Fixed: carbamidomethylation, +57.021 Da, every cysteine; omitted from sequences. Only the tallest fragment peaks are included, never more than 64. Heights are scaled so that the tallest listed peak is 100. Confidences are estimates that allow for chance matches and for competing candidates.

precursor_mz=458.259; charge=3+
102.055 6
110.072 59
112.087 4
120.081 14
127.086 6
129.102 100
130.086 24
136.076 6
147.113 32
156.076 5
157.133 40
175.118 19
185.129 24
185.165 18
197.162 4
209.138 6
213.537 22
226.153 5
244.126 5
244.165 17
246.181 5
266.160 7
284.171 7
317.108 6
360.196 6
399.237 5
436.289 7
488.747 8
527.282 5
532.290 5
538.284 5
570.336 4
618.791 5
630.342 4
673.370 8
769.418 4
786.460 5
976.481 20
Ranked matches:
  IAIVSNDKCKPK [high, 99%]
Mods: only the fixed ones
Molecular formula: C59H105N17O18S
Theoretical neutral mass: 1371.7544 Da
Bonds covered: 7 of 11
Source protein: ATP-binding cassette sub-family E member 1 (DPMN_111831, A0A9D4KFP3)
Protein positions: 18-29
Measured neutral mass: 1371.755 Da
Order taken from the database: S5-K8, C9-K10
What each peak is:
y1-H2O: 129.10
a2: 157.13
y1: 147.11
y1-NH3: 130.09
b2: 185.13
y8: 976.48
y2: 244.17
y8²⁺: 488.75
SND internal: 317.11
y9²⁺: 538.28
y4: 532.29
y2-H2O: 226.15
y11²⁺: 630.34

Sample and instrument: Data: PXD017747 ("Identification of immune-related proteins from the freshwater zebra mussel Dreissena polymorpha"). The material is from Dreissena polymorpha. Protein digestion was performed with trypsin. Mass spectrometer: Q Exactive HF.